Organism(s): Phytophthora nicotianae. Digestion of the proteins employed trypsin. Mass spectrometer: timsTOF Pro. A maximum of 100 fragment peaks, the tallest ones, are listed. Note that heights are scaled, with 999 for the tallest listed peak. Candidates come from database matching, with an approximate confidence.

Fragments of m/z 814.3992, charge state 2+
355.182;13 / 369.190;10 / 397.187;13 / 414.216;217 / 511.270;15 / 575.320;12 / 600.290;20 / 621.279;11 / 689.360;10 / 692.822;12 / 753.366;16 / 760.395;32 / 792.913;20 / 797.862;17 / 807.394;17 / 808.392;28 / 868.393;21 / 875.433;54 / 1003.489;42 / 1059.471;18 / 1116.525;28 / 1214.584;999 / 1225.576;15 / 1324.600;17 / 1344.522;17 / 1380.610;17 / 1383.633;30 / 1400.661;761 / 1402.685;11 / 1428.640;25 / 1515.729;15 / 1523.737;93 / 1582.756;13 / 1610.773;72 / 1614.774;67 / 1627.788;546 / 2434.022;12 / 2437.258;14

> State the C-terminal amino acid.
Residue: arginine (R).

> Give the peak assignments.
| m/z | ion |
|---|---|
| 575.32 | y5 |
| 689.36 | y6 +N |
| 760.40 | y7 +A |
| 875.43 | y8 +D |
| 1003.49 | y9 +Q |
| 1214.58 | y11 +PN |
| 1400.66 | y12 +W |
| 414.22 | b3 +NLW |
| 511.27 | b4 +P |
| 753.37 | b6 +NQ |
| 868.39 | b7 +D |
| 1383.63 | y12-NH3 |
| 397.19 | b3-NH3 |
| 1627.79 | p |

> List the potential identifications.
NLWPNQDANAEISR
Posterior probability: 0.99

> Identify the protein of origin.
EF-hand domain-containing protein (L914_10993, W2N6S7), residues 466 to 479 (other genes whose proteins hold it: 1).